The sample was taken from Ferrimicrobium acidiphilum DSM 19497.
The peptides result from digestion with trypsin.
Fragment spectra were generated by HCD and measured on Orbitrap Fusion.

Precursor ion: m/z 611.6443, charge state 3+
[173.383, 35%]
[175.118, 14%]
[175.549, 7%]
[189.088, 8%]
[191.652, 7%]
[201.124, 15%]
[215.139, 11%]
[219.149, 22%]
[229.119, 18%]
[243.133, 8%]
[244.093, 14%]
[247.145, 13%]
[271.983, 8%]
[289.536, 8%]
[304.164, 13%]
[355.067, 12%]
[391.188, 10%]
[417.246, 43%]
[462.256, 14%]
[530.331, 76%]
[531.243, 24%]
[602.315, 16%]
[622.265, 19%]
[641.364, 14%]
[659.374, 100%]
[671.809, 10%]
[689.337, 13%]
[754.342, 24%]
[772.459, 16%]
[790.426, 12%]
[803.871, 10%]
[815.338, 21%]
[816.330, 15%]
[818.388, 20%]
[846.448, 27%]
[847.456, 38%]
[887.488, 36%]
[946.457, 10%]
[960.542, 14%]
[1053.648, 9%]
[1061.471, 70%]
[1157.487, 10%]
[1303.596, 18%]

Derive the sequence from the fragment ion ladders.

At charge 3+, a precursor m/z of 611.6443 gives a neutral mass of 1831.911 Da.

For the y series, read from the C-terminus and start from water plus a proton (19.018):
y1 175.118: +156.100 = R
y2 304.164: +129.046 = E
y3 417.246: +113.082 = L/I
y4 530.331: +113.085 = L/I
y5 659.374: +129.043 = E
y6 772.459: +113.085 = L/I
y7 887.488: +115.029 = D
Between the last y ion and the whole peptide (MH+): 945.43 = a gap, not read here

With a proton (1.007) as the starting point, the b ladder from the N-terminus reads:
b2 247.145: +246.138 = a gap that may be F + V (this step gives no order)
b(n) 602.315: +355.170 = a gap, not read here
b(n) 689.337: +87.022 = S
b(n) 818.388: +129.051 = E
b(n) 946.457: +128.069 = Q
b(n) 1061.471: +115.014 = D
b(n) 1303.596: +242.125 = a gap that may be E + L/I, or K + N (this step gives no order)

What the steps support is {246.138}{355.170}SEQDLELLER; they leave the rest open. L = Leu or Ile.

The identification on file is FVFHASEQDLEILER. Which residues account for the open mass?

246.138: FV, 246.137 by calculation
355.170: FHA, 355.164 by calculation
The peptide's calculated mass is 1831.910 Da.

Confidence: firm, 99%
Ion assignments:
- 175.118: y1
- 304.164: y2
- 417.246: y3
- 530.331: y4
- 659.374: y5
- 772.459: y6
- 887.488: y7
- 247.145: b2
- 602.315: b5
- 689.337: b6
- 818.388: b7
- 946.457: b8
- 1061.471: b9
- 531.243: b9^2+
- 1303.596: b11
- 641.364: y5-H2O
- 219.149: a2
- 201.124: internal-DL-CO
- 215.139: internal-LE-CO
- 229.119: internal-DL
- 243.133: internal-LE
- 244.093: internal-QD